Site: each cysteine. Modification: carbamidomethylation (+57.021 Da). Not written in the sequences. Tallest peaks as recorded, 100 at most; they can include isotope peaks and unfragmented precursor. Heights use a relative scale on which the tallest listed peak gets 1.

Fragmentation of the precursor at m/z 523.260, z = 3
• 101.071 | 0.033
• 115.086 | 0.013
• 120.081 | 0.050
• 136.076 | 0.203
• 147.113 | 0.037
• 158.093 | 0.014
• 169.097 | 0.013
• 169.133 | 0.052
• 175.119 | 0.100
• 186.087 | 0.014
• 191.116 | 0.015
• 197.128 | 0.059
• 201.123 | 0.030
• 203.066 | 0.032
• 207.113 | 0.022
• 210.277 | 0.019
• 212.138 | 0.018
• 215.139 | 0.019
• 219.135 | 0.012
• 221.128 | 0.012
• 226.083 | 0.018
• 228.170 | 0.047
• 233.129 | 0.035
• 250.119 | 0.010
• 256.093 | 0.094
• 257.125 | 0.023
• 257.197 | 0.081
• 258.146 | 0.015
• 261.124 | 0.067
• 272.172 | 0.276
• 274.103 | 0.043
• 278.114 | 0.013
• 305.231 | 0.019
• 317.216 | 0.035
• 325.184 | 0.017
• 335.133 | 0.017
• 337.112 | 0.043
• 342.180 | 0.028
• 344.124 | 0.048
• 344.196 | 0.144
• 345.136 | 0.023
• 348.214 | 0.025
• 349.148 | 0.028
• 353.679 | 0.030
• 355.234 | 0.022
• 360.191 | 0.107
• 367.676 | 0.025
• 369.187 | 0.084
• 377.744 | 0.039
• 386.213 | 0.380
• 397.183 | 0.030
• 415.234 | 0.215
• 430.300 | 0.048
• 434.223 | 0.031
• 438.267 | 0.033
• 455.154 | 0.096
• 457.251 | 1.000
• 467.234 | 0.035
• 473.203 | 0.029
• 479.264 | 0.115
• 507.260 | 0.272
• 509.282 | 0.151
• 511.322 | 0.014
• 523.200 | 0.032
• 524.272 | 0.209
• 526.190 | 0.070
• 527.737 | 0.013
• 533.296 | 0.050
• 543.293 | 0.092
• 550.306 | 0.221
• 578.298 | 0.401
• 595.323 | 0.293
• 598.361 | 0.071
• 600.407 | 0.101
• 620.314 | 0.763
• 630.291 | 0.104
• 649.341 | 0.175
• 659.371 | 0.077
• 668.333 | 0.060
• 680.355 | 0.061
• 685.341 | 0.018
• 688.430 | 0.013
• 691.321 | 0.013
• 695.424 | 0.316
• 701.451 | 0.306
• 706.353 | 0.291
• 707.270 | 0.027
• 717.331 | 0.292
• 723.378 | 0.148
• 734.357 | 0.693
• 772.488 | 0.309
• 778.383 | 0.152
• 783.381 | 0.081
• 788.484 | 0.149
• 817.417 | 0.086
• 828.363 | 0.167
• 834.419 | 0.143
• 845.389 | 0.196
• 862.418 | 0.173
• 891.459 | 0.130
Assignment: YPVFAQQNYANPR
Conf.: very high, 99%
Modified residues: none; Elemental formula: C72H102N20O20; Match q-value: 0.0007; Source protein: Cytochrome f (petA, P23577); Residues: 32-44; Measured neutral mass: 1566.758 Da; Peptide ends: one end was not made by the enzyme; Order not fixed by the main ion series: Y1-P2
Assignments: 457.251 y4, 620.314 y5, 734.357 y6, 578.298 b5, 386.213 y3, 717.331 y6-17, 706.353 b6, 272.172 y2, 507.260 b4, 550.306 a5, 415.234 int. PVFA, 136.076 imm Y, 845.389 y7-17, 862.418 y7, 344.196 int. PVF, 834.419 b7, 479.264 a4, 360.191 b3, 175.119 y1, 543.293 int. PVFAQ, 369.187 y3-17, 261.124 b2, 197.128 int. PV, 169.133 int. PV-28, 120.081 imm F, 233.129 a2, 101.071 imm Q, 349.148 int. NYA, 342.180 b3-18, 257.125 int. QQ, 186.087 int. AN, 158.093 y1-17, 278.114 int. NY, 250.119 int. NY-28

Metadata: Organism: Chlamydomonas reinhardtii. Sample details: material: cells, membrane-enriched pellet; treatment: control (UV-B blocked); time: 16 h; medium: High Salt Medium. For digestion, trypsin was used. The peptides were measured on Q Exactive HF.